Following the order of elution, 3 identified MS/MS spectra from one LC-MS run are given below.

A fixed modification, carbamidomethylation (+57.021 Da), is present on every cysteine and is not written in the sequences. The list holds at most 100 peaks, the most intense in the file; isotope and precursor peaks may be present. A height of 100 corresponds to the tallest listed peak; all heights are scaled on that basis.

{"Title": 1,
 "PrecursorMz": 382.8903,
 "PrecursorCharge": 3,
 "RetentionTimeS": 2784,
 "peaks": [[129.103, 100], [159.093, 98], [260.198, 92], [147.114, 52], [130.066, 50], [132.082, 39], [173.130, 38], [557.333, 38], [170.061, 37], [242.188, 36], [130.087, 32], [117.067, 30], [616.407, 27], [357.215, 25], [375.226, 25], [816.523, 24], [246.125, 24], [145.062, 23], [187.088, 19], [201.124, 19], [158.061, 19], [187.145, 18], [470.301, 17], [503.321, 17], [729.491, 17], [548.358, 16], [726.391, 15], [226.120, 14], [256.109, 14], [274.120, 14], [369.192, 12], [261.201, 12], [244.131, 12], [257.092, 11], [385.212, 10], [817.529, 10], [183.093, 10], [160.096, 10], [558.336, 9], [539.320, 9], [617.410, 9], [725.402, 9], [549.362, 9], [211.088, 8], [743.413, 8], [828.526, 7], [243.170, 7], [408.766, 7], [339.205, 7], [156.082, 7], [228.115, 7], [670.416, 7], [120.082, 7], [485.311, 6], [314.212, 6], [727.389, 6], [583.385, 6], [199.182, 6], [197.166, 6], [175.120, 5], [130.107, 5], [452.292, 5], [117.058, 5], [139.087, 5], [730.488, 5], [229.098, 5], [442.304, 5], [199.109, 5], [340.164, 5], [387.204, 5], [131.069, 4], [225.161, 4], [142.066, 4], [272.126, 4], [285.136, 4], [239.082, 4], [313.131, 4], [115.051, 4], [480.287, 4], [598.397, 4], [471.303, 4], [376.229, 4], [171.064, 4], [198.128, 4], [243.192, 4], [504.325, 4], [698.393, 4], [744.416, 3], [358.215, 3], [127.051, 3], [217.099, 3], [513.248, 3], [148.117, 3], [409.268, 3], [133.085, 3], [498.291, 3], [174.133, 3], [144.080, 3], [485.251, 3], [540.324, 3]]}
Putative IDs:
- GSWSLLKDLK [almost certain, 99%]
Peak annotations: 117.067 [a2], 127.051 [b2-18], 129.103 [y1-18], 130.087 [y1-17], 130.107 [y1-18 13C], 145.062 [b2], 147.114 [y1], 148.117 [y1 13C], 159.093 [imm. W], 160.096 [imm. W 13C], 242.188 [y2-18], 243.170 [y2-17], 243.192 [y2-18 13C], 260.198 [y2], 261.201 [y2 13C], 313.131 [b3-18], 314.212 [int SLL], 357.215 [y3-18], 358.215 [y3-18 13C], 369.192 [int WSL-18], 375.226 [y3], 376.229 [y3 13C], 387.204 [int WSL], 408.766 [y7^2], 409.268 [y7^2 13C], 442.304 [int SLLK], 470.301 [int LLKD], 471.303 [int LLKD 13C], 485.311 [y4-18], 503.321 [y4], 504.325 [y4 13C], 513.248 [b5-18], 598.397 [y5-18], 616.407 [y5], 617.410 [y5 13C], 729.491 [y6], 730.488 [y6 13C], 816.523 [y7], 817.529 [y7 13C]

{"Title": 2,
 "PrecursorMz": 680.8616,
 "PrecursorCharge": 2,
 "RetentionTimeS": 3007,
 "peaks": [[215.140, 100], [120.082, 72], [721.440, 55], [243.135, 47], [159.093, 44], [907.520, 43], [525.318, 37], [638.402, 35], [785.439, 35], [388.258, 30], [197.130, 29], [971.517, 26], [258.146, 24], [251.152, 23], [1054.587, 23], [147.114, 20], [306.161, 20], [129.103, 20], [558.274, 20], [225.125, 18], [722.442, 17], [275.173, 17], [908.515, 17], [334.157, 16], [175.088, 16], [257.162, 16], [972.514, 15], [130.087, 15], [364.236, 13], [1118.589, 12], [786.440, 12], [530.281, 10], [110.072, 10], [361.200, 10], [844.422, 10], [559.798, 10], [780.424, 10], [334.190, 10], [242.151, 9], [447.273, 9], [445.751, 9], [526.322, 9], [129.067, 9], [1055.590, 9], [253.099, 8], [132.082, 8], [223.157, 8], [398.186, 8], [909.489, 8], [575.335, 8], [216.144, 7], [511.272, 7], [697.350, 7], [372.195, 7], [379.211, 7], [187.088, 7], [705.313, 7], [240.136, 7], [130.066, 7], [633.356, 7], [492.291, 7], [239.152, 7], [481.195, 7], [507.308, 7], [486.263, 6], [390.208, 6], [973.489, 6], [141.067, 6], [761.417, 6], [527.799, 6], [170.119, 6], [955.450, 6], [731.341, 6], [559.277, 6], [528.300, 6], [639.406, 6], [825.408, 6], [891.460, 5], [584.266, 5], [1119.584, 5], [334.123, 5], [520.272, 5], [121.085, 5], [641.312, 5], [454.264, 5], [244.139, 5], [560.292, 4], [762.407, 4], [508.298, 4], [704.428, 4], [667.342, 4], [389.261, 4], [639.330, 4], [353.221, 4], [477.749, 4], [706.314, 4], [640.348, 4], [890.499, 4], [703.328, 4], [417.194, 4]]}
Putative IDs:
- ELFWM[Oxidation]LHLQK [almost certain, 99%]
Peak annotations: 110.072 [imm. H], 120.082 [imm. F], 121.085 [imm. F 13C], 129.103 [y1-18], 130.087 [y1-17], 147.114 [y1], 159.093 [imm. W], 215.140 [a2], 216.144 [a2 13C], 223.157 [int LH-28], 225.125 [b2-18], 242.151 [int LQ], 243.135 [b2], 244.139 [b2 13C], 251.152 [int LH], 257.162 [y2-18], 258.146 [y2-17], 275.173 [y2], 306.161 [int FW-28], 334.123 [int WM[Oxidation]], 334.157 [int FW], 364.236 [int LHL], 372.195 [b3-18], 379.211 [int HLQ], 388.258 [y3], 389.261 [y3 13C], 390.208 [b3], 398.186 [int M[Oxidation]LH], 454.264 [y7-64^2], 477.749 [y7-17^2], 481.195 [int FWM[Oxidation]], 486.263 [y7^2], 507.308 [y4-18], 511.272 [int M[Oxidation]LHL], 525.318 [y4], 526.322 [y4 13C], 527.799 [y8-64^2], 528.300 [y8-64^2 13C], 558.274 [b4-18], 559.277 [b4-18 13C], 559.798 [y8^2], 584.266 [int WM[Oxidation]LH], 638.402 [y5], 639.406 [y5 13C], 705.313 [b5-18], 706.314 [b5-18 13C], 721.440 [y6-64], 722.442 [y6-64 13C], 785.439 [y6], 786.440 [y6 13C], 907.520 [y7-64], 908.515 [y7-64 13C], 955.450 [b7-18], 971.517 [y7], 972.514 [y7 13C], 1054.587 [y8-64], 1055.590 [y8-64 13C], 1118.589 [y8], 1119.584 [y8 13C]

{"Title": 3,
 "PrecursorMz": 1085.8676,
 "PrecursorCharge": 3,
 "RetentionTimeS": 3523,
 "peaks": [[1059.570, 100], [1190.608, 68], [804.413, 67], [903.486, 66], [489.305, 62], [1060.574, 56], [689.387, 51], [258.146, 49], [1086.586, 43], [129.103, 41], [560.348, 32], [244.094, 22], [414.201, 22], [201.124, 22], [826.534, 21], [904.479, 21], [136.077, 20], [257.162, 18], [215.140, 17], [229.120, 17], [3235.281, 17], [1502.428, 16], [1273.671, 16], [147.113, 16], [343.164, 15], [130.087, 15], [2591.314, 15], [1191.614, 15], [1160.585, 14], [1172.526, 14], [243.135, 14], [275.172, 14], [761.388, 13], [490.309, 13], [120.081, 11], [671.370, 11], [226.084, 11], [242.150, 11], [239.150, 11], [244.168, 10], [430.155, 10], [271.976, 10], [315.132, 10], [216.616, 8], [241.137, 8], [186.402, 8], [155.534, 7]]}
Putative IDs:
- VENAVKDFQELSLNEDAYMGVVDEATLQK [highly likely, 90%]
Peak annotations: 120.081 [imm. F], 129.103 [y1-18], 130.087 [y1-17], 136.077 [imm. Y], 147.113 [y1], 201.124 [a2], 215.140 [int TL], 226.084 [int EN-18], 229.120 [b2], 242.150 [int LQ], 243.135 [int EL], 244.094 [int EN], 257.162 [y2-18], 258.146 [y2-17], 275.172 [y2], 315.132 [int ENA], 343.164 [b3], 414.201 [b4], 489.305 [y4], 490.309 [y4 13C], 560.348 [y5], 671.370 [y6-18], 689.387 [y6], 804.413 [y7], 903.486 [y8], 1059.570 [y10], 1060.574 [y10 13C], 1190.608 [y11], 1191.614 [y11 13C]

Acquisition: Sampled organism(s): Homo sapiens. The protease used was trypsin. MS2 fragmentation method: HCD.